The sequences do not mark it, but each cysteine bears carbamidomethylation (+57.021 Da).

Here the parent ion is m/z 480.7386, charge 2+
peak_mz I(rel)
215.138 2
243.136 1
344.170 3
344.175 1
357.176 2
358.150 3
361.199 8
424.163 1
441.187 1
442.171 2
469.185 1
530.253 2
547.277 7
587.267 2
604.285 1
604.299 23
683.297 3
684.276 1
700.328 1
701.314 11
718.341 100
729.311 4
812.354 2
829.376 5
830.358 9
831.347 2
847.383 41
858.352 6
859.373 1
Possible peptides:
1) LENGWWR 0.99
Molecular formula: C45H61N13O11
Calculated monoisotopic mass: 959.4613 Da
Precursor error: +1.3 ppm
Explained intensity: 89%
Backbone bonds with an ion: 5 of 6
From protein: Uncharacterized protein (A0A6M4B741)
Location: 326-332
Order not shown by the fragments: W6-R7
Explained peaks:
| m/z | ion |
|---|---|
| 361.199 | y2 +WR |
| 547.277 | y3 +W |
| 604.299 | y4 +G |
| 718.341 | y5 +N |
| 847.383 | y6 +E |
| 243.136 | b2 +LE |
| 357.176 | b3 +N |
| 344.170 | y2-NH3 |
| 530.253 | y3-NH3 |
| 587.267 | y4-NH3 |
| 701.314 | y5-NH3 |
| 829.376 | y6-H2O |
| 830.358 | y6-NH3 |
| 215.138 | a2 |
| 358.150 | internal-NGW |

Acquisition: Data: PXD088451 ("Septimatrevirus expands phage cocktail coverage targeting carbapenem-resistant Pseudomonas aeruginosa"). The peptides come from proteins digested with trypsin. Instrument: timsTOF HT.